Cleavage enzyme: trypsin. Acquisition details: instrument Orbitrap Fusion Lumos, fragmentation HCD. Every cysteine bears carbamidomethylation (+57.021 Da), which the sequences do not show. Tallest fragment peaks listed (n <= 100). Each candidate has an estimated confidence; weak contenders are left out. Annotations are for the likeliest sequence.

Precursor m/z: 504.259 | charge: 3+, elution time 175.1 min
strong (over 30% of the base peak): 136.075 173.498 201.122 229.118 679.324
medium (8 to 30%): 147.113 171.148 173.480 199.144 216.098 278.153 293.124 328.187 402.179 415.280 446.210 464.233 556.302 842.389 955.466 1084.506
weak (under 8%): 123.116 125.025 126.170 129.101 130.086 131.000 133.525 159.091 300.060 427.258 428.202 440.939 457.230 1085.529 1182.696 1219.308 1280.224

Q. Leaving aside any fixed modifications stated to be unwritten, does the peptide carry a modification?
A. Nope.

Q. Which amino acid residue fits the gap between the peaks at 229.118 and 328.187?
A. The spacing of 99.069 matches valine (V), whose residue mass is 99.068.

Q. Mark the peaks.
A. 201.122 is a2, 136.075 is immonium Y, 679.324 is y5, 229.118 is b2, 328.187 is b3, 842.389 is y6, 464.233 is y3, 171.148 is VV-CO internal, 199.144 is VV internal, 278.153 is y2, 147.113 is y1, 216.098 is SQ internal, 556.302 is b5, 402.179 is SQW internal, 1084.506 is y8, 955.466 is y7, 159.091 is immonium W, 427.258 is b4, 129.101 is y1-H2O, 130.086 is y1-NH3

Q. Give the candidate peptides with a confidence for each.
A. DLVVELYSQWMK
Match confidence: confident

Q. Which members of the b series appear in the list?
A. b2, b3, b4 and b5.